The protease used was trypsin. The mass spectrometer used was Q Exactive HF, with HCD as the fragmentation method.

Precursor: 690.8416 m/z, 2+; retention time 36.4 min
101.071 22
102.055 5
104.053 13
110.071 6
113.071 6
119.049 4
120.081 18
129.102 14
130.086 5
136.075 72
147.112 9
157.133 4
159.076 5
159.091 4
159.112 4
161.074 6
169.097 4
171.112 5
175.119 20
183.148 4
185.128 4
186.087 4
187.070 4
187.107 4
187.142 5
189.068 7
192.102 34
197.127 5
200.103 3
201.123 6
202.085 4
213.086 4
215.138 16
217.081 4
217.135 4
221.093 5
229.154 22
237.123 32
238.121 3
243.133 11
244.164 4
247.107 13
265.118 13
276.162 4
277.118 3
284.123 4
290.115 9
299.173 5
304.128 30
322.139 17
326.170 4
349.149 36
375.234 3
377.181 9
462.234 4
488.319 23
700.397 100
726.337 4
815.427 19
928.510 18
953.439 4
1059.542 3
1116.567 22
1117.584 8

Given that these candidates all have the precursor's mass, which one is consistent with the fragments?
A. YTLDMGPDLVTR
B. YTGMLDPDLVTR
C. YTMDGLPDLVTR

The peptide is YTGMLDPDLVTR (B). b and y ions matched to peaks: 7 for A, 11 for B and 7 for C.

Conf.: confident, 99%
Explained peaks:
104.05  M immonium
136.08  Y immonium
159.08  internal-TG
161.07  internal-GM-CO
175.12  y1
189.07  internal-GM
201.12  internal-VT
213.09  internal-DP
237.12  a2
247.11  b2-H2O
265.12  b2
276.16  y2
290.12  internal-TGM
304.13  b3-H2O
322.14  b3
326.17  internal-LDP
375.23  y3
488.32  y4
700.40  y6
815.43  y7
928.51  y8
1059.54  y9
1116.57  y10